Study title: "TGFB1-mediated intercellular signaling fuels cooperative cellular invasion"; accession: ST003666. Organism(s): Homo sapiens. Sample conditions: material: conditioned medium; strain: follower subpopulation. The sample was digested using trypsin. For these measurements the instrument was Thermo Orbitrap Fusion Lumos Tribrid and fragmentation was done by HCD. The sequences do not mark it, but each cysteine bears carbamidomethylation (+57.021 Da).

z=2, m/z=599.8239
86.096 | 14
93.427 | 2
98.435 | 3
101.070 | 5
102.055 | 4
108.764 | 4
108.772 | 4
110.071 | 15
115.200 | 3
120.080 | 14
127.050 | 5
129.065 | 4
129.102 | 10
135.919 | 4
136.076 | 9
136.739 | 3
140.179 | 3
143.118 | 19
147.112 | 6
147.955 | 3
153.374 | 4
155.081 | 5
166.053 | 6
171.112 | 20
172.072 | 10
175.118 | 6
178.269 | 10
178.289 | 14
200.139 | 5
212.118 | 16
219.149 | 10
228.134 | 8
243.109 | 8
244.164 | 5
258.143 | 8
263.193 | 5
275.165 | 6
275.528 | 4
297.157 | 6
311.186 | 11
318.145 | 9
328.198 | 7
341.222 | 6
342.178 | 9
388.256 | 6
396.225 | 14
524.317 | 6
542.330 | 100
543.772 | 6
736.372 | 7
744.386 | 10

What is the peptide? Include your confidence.
1) VAGNISDPGLQK: near certain

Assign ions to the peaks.
| m/z | ion |
|---|---|
| 86.096 | imm. L/I |
| 101.070 | imm. Q |
| 129.065 | int. AG |
| 129.102 | y1-H2O |
| 143.118 | a2 |
| 147.112 | y1 |
| 155.081 | int. PG |
| 171.112 | b2 |
| 172.072 | int. GN |
| 200.139 | a3 |
| 228.134 | b3 |
| 243.109 | int. AGN |
| 258.143 | y2-NH3 |
| 342.178 | b4 |
| 388.256 | y3 |
| 396.225 | int. PGLQ |
| 542.330 | y5 |
| 736.372 | b8-H2O |
| 744.386 | y7 |